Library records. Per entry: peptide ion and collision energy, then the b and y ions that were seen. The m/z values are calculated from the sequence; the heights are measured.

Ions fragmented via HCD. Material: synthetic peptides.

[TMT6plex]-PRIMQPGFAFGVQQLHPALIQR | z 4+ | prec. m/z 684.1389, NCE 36
175.119 7 y1
349.221 2 y6++
416.262 2 y3
417.751 5 y7++
428.257 6 b5++
476.784 2 b6++
505.294 7 b7++
529.346 4 y4
578.829 15 b8++
600.383 8 y5
614.347 29 b9++
651.886 2 y11++
679.707 2 b16+++
680.396 10 y12++
687.881 12 b10++
697.436 100 y6
716.392 70 b11++
727.449 3 b4
765.926 27 b12++
789.449 2 y14++
829.956 21 b13++
834.494 26 y7
855.507 13 b5
893.985 17 b14++
940.021 3 y17++
947.578 11 y8
950.527 5 b15++
1009.581 4 b7
1075.637 6 y9
1156.650 3 b8
1203.696 4 y10
1227.687 6 b9
1374.755 2 b10
1431.777 4 b11
1530.845 3 b12

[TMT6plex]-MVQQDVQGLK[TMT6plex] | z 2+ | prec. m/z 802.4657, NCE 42
361.211 100 b1
376.276 49 y1
460.279 44 b2
489.360 10 y2
546.381 29 y3
588.338 23 b3
674.440 12 y4
716.396 7 b4
773.508 11 y5
831.423 37 b5
888.535 4 y6
930.492 6 b6
1016.594 2 y7
1058.550 3 b7
1115.572 3 b8
1144.652 2 y8

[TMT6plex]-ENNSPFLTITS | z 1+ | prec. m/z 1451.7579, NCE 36
207.098 1 y2
359.213 46 b1
473.256 45 b2
587.299 95 b3
674.331 100 b4
771.383 11 b5
918.452 70 b6
1031.536 35 b7
1132.584 18 b8
1245.668 4 b9

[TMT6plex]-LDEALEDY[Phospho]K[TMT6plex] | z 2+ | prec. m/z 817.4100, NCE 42
343.254 33 b1
376.276 36 y1
458.281 100 b2
587.324 66 b3
619.305 45 y2
658.361 55 b4
734.332 13 y3
771.445 22 b5
863.375 4 y4
900.488 13 b6
976.459 7 y5
1015.515 29 b7
1047.496 5 y6
1176.539 4 y7
1258.544 2 b8
1291.566 2 y8

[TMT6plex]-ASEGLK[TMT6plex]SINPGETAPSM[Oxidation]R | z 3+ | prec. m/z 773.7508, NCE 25
622.884 50 b8++
679.906 100 b9++
821.464 25 b12++
907.507 50 b14++
961.441 25 y9

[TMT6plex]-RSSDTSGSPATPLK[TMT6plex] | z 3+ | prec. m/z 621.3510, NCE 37
293.710 24 y3++
338.185 22 b4++
344.234 6 y4++
376.276 41 y1
386.271 2 b1
388.709 2 b5++
428.279 2 y6++
432.225 4 b6++
460.735 9 b7++
489.360 25 y2
504.251 30 b8++
552.778 13 b9++
586.413 100 y3
588.296 38 b10++
638.820 12 b11++
675.362 9 b4
687.460 19 y4
758.497 9 y5
776.410 1 b5
855.550 9 y6
863.442 2 b6
920.464 6 b7
1007.496 20 b8
1175.585 5 b10
1187.683 1 y10
1276.633 3 b11

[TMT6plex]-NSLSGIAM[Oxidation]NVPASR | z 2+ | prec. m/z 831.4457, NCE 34
175.119 59 y1
262.151 8 y2
333.188 5 y3
344.213 75 b1
430.241 100 y4
431.245 97 b2
529.309 17 y5
544.329 67 b3
631.361 42 b4
643.352 25 y6
688.383 59 b5
801.467 79 b6
861.425 8 y8
872.504 48 b7
1019.539 6 b8
1031.530 4 y10
1118.562 11 y11
1133.582 14 b9
1231.646 7 y12
1232.651 8 b10
1318.678 5 y13
1487.773 4 b13

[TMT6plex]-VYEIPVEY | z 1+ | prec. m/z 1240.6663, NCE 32
311.124 1 y2
329.239 18 b1
492.302 13 b2
507.245 4 y4
620.329 2 y5
621.345 100 b3
734.429 40 b4
831.481 3 b5
930.550 3 b6
1059.592 2 b7